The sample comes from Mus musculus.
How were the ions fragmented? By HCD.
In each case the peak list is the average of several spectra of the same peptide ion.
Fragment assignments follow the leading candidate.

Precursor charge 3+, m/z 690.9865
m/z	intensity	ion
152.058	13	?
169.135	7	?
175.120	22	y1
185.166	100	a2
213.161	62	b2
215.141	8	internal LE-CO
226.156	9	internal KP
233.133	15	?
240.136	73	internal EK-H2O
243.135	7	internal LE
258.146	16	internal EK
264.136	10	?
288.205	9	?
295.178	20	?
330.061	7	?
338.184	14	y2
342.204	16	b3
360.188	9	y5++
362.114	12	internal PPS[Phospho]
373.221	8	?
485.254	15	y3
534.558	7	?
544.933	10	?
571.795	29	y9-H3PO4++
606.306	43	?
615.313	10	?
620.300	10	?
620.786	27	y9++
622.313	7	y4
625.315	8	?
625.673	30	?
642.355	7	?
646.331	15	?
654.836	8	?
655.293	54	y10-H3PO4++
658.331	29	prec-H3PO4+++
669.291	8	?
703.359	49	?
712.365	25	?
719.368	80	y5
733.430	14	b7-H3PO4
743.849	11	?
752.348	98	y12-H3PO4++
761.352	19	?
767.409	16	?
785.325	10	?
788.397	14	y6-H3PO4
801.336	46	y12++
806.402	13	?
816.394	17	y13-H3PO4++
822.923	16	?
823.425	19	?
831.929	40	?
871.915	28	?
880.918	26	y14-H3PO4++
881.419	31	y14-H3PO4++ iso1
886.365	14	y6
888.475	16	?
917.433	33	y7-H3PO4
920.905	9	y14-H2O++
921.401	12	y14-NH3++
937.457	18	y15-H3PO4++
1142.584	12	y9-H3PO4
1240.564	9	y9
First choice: VLEKPPS[Phospho]PKES[Phospho]PHFYR [0.99]
Elemental formula: C89H137N23O30P2 | Calculated mass: 2069.9377 Da | Share of listed intensity explained: 65% | Cleavages seen: 10 of 15 | Protein's organism: Mus musculus